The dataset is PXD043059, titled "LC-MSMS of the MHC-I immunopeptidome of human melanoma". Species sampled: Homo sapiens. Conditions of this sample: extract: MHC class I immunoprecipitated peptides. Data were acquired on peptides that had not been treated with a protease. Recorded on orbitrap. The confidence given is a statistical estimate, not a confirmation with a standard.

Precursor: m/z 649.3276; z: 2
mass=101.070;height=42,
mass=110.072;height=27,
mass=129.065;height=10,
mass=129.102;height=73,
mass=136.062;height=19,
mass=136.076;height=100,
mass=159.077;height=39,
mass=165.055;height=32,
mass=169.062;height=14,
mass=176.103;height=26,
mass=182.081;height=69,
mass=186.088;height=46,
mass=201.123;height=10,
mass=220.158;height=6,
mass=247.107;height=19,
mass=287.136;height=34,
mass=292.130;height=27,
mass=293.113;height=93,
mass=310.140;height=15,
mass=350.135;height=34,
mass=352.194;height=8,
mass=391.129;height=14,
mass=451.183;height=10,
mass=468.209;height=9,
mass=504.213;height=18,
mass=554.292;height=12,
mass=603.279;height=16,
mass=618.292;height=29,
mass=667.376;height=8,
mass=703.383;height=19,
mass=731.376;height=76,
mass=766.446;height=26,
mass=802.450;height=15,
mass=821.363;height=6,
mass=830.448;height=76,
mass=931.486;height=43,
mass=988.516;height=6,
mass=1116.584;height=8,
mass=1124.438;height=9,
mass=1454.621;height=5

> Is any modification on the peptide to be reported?
Yes, the peptide has oxidation on M5.

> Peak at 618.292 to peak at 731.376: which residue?
The gap is 113.084, which matches leucine or isoleucine (L/I), residue mass 113.084.

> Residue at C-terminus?
It is tyrosine (Y).

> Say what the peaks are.
136.076 -> imm. Y | 293.113 -> y2-NH3 | 830.448 -> b7 | 731.376 -> b6 | 182.081 -> y1 | 186.088 -> internal GQ | 931.486 -> b8 | 101.070 -> imm. Q | 159.077 -> internal TG | 287.136 -> internal TGQ | 350.135 -> y3-NH3 | 618.292 -> b5 | 292.130 -> y2-H2O | 766.446 -> b7-CH4SO | 703.383 -> a6 | 504.213 -> internal NEM[Oxidation]I | 310.140 -> y2 | 802.450 -> a7 | 391.129 -> internal NEM[Oxidation] | 554.292 -> b5-CH4SO | 451.183 -> y4-NH3 | 201.123 -> internal VT | 468.209 -> y4 | 667.376 -> b6-CH4SO | 1116.584 -> b10 | 988.516 -> b9

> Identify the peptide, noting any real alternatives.
- KVNEM[Oxidation]IVTGQY [near certain]

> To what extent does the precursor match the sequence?
The theoretical value, m/z 649.3265, yields a relative error of +1.7 ppm.

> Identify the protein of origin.
Large ribosomal subunit protein bL21m (MRPL21, Q7Z2W9), residues 82 to 92.